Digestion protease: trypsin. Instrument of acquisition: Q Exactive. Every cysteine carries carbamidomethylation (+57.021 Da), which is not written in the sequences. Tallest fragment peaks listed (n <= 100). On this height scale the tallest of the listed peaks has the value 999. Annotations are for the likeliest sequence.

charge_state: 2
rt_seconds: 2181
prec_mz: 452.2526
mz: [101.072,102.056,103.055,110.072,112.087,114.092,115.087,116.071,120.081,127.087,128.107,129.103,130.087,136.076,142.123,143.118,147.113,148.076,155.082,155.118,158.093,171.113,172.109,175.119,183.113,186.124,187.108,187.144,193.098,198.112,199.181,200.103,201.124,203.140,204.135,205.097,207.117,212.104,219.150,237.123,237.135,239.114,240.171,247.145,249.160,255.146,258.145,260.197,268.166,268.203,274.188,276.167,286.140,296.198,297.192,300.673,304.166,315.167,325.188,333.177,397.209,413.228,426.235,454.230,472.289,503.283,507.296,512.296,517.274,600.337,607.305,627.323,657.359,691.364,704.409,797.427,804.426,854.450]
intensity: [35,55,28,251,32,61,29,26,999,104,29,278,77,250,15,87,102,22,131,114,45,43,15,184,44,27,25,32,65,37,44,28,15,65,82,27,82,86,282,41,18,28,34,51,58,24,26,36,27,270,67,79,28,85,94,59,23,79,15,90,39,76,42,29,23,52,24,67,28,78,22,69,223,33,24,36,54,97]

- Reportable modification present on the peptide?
  The answer is no.

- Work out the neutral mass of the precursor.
  The expression (m/z − 1.00728) × 2 evaluates to 902.491 Da.

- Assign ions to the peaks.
  147.11 (y1 +K), 204.14 (y2 +G), 333.18 (y3 +E), 503.28 (y5 +GI), 600.34 (y6 +P), 300.67 (y6 2+), 657.36 (y7 +G), 804.43 (y8 +F), 247.15 (b2 +VF), 304.17 (b3 +G), 129.10 (y1-H2O), 130.09 (y1-NH3), 186.12 (y2-H2O), 187.11 (y2-NH3), 315.17 (y3-H2O), 219.15 (a2), 212.10 (int GPG), 268.17 (int PGI), 325.19 (int GPGI), 397.21 (int PGIE), 454.23 (int PGIEG), 102.06 (immonium E), 120.08 (immonium F)

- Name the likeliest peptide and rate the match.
  VFGPGIEGK (0.99)